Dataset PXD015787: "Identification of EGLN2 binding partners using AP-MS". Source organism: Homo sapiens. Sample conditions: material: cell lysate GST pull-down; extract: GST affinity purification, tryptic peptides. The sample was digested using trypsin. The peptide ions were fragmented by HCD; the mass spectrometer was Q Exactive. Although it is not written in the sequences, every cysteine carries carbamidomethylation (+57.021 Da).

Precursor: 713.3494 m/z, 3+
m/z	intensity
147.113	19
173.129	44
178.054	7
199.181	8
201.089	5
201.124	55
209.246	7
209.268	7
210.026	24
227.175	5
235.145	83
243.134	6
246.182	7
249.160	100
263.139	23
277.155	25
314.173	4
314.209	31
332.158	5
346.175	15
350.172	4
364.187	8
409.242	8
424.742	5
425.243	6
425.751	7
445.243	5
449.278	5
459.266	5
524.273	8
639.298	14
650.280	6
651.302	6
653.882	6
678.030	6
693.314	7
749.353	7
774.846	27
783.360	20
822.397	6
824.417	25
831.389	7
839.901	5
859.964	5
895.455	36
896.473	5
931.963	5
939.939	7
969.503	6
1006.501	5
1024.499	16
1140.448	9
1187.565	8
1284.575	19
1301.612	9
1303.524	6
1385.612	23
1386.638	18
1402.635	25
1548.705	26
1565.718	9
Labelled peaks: nothing assigned
Best hit: unidentified